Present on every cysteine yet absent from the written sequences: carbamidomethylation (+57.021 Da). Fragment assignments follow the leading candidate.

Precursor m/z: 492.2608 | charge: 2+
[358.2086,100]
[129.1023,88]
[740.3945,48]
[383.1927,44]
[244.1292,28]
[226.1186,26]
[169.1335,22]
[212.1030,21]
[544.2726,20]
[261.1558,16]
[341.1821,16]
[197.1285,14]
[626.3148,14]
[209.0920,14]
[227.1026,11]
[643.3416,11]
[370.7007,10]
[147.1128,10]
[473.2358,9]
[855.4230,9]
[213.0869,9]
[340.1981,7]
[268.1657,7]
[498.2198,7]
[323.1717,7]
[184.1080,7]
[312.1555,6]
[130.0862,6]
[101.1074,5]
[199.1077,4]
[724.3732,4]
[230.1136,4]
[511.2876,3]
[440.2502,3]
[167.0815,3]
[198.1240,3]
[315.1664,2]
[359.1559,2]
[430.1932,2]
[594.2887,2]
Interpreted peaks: 101.11 a1, 129.10 y1-H2O, 130.09 y1-NH3, 147.11 y1, 169.13 PV-CO internal, 184.11 PN-CO internal, 197.13 PV internal, 212.10 PN internal, 213.09 DP internal, 226.12 b2-H2O, 227.10 b2-NH3, 244.13 b2, 261.16 y2, 268.17 PVA internal, 312.16 DPV internal, 323.17 b3-H2O, 340.20 y3-H2O, 341.18 b3, 358.21 y3, 370.70 y7++, 383.19 DPVA internal, 440.25 b4, 473.24 y4, 511.29 b5, 544.27 y5, 594.29 PVADPN internal, 626.31 b6, 643.34 y6, 740.39 y7, 855.42 y8
Interpretation: KDPVADPNK
Chance of being right: 99%
Mods: none
Elemental formula: C42H70N12O15
Monoisotopic mass: 982.5084 Da
Bonds covered: 8 of 8
Taxon: Homo sapiens
Stretches of unproven order: none

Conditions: Source species: Homo sapiens. Sample conditions: clinical group: histologically normal; time: adult; material: liver; extract: basic reversed-phase peptide fractionation; method: basic reversed-phase fractionation, LTQ Orbitrap Velos; fraction: 19. Fragmentation was carried out by HCD.